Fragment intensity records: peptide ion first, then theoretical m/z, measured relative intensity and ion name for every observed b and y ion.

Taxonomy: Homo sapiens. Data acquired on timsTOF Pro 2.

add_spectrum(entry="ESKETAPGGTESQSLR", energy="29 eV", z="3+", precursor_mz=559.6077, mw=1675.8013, mzs=[1031.512, 934.459, 877.437, 820.416, 800.378, 719.368, 651.794, 646.304, 602.302, 590.326, 575.267, 551.778, 516.259, 503.294, 474.219, 375.235, 345.177], intensities=[12, 100, 50, 12, 51, 14, 12, 34, 60, 76, 64, 85, 61, 49, 36, 69, 49], ann=["y_10", "y_9", "y_8", "y_7", "b_8", "y_6", "b_13²⁺", "b_6", "y_12²⁺", "y_5", "b_5", "y_11²⁺", "y_10²⁺", "y_4", "b_4", "y_3", "b_3"])

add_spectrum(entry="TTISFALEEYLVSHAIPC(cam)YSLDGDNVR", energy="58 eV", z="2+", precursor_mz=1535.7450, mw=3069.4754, mzs=[1408.653, 1295.568, 1155.557, 863.451, 621.324, 560.279, 388.230], intensities=[51, 27, 100, 100, 61, 90, 54], ann=["y_12", "y_11", "b_10", "b_8", "b_6", "y_5", "y_3"])

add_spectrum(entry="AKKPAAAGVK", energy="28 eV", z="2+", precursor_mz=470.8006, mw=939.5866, mzs=[741.462, 613.367, 567.361, 516.314, 445.277, 328.234, 200.139], intensities=[64, 83, 21, 21, 68, 28, 100], ann=["y_8", "y_7", "b_6", "y_6", "y_5", "b_3", "b_2"])

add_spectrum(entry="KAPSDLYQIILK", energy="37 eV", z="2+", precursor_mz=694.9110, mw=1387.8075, mzs=[1260.720, 1242.709, 1189.683, 1129.625, 1092.630, 1016.541, 1005.598, 903.457, 890.571, 777.487, 775.398, 614.424, 612.335, 499.251, 486.365, 384.224, 373.281, 260.197, 200.139], intensities=[42, 21, 63, 42, 100, 16, 56, 38, 40, 55, 50, 32, 40, 48, 48, 9, 74, 79, 37], ann=["y_11", "b_11", "y_10", "b_10", "y_9", "b_9", "y_8", "b_8", "y_7", "y_6", "b_7", "y_5", "b_6", "b_5", "y_4", "b_4", "y_3", "y_2", "b_2"])

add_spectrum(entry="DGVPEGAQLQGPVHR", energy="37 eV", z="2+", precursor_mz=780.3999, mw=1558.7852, mzs=[1288.676, 1191.623, 1062.580, 934.522, 806.463, 693.379, 626.278, 565.320, 555.241, 508.299, 411.246, 272.124], intensities=[58, 64, 44, 12, 50, 50, 17, 100, 12, 11, 44, 60], ann=["y_12", "y_11", "y_10", "y_8", "y_7", "y_6", "b_7", "y_5", "b_6", "y_4", "y_3", "b_3"])

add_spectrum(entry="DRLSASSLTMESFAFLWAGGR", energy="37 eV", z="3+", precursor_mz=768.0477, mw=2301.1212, mzs=[1496.705, 1472.699, 1425.668, 1371.651, 1278.599, 1240.611, 1191.567, 1111.568, 1064.512, 1062.525, 1024.536, 1007.491, 971.972, 931.484, 877.468, 830.437, 822.390, 806.431, 748.856, 717.353, 713.338, 686.329, 659.362, 639.803, 630.321, 620.809, 596.287, 546.278, 543.289, 531.766, 472.251, 466.246, 415.722, 385.219, 360.199, 359.180, 330.185, 289.162, 272.135, 232.140], intensities=[10, 5, 8, 5, 5, 3, 24, 29, 10, 16, 9, 15, 14, 20, 29, 31, 11, 57, 8, 2, 7, 9, 58, 6, 10, 19, 11, 100, 11, 12, 2, 29, 13, 6, 42, 5, 14, 33, 5, 2], ann=["b_14", "y_13", "b_13", "y_12", "b_12", "y_11", "b_11", "y_10", "b_20²⁺", "b_10", "y_9", "b_18²⁺", "b_17²⁺", "b_9", "y_8", "b_8", "b_15²⁺", "y_7", "b_14²⁺", "b_7", "b_13²⁺", "y_12²⁺", "y_6", "b_12²⁺", "b_6", "y_11²⁺", "b_11²⁺", "y_5", "b_5", "b_10²⁺", "b_4", "b_9²⁺", "b_8²⁺", "b_3", "y_4", "b_7²⁺", "y_6²⁺", "y_3", "b_2", "y_2"])

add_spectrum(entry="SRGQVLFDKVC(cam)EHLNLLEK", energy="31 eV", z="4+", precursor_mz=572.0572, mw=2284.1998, mzs=[788.441, 729.451, 641.373, 616.366, 528.289, 498.280, 429.220, 389.239, 301.162], intensities=[41, 79, 41, 38, 67, 38, 71, 100, 41], ann=["b_7", "y_6", "b_6", "y_5", "b_5", "y_8²⁺", "b_4", "y_3", "b_3"])

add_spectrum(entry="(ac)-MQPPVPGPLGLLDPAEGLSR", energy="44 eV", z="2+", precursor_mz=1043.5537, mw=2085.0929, mzs=[1491.817, 1127.605, 959.502, 844.416, 729.389, 595.291, 496.222, 432.257, 399.170, 302.117], intensities=[38, 30, 29, 77, 40, 97, 14, 93, 100, 53], ann=["y_15", "y_11", "b_9", "y_8", "y_7", "b_5", "b_4", "y_4", "b_3", "b_2"])

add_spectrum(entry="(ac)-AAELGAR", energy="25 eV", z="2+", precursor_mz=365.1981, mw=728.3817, mzs=[616.341, 555.277, 545.304, 427.219, 416.262, 314.135, 303.178], intensities=[18, 16, 100, 11, 35, 12, 22], ann=["y_6", "b_6", "y_5", "b_4", "y_4", "b_3", "y_3"])

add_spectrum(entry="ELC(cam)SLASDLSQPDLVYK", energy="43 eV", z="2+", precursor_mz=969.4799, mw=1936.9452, mzs=[1628.784, 1535.795, 1529.715, 1448.763, 1335.679, 1264.642, 1204.551, 1177.610, 1076.493, 1062.583, 989.461, 949.499, 876.377, 862.467, 761.350, 734.408, 674.318, 637.356, 603.281, 522.329, 490.197, 409.245, 403.165, 310.176, 243.134], intensities=[14, 27, 34, 36, 28, 45, 42, 50, 6, 19, 25, 19, 8, 6, 7, 100, 46, 26, 40, 17, 56, 43, 19, 73, 31], ann=["b_15", "y_14", "b_14", "y_13", "y_12", "y_11", "b_11", "y_10", "b_10", "y_9", "b_9", "y_8", "b_8", "y_7", "b_7", "y_6", "b_6", "y_5", "b_5", "y_4", "b_4", "y_3", "b_3", "y_2", "b_2"])